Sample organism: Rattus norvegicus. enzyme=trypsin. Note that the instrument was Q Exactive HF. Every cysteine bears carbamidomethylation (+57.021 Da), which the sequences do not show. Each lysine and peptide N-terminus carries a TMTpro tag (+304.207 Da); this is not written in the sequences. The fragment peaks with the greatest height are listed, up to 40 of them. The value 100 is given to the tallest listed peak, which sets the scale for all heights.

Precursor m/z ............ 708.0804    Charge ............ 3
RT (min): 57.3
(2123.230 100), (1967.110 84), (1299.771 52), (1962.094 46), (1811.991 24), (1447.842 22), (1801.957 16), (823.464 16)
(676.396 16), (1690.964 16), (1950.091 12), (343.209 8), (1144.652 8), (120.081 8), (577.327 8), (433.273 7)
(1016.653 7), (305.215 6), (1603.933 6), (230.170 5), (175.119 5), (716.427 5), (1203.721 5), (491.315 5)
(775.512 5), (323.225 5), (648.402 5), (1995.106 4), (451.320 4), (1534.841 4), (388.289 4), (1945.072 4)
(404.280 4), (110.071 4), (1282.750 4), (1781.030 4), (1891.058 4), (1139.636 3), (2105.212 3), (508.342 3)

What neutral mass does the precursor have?
With 1.00728 as the proton mass, (m/z − 1.00728) × 3 = 2121.219 Da.

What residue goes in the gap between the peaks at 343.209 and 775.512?
The step is 432.303; lysine (K) with a TMTpro tag has residue mass 432.302 and matches it.

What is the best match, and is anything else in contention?
1. QSGVFPGEQIKPAR	very strong

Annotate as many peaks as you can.
immonium F = 120.081; y1 = 175.119; whole tag = 305.215; y3 = 343.209; b1 = 433.273; b3 = 577.327; a4 = 648.402; b4 = 676.396; y4 = 775.512; b5 = 823.464; y6 = 1016.653; y9-NH3 = 1282.750; y9 = 1299.771

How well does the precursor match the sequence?
Error +0.1 ppm vs. calculated m/z 708.0803.

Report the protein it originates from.
1-acylglycerol-3-phosphate O-acyltransferase 3 (Predicted), isoform CRA_b (Agpat3, A6JK33), residues 290 to 303.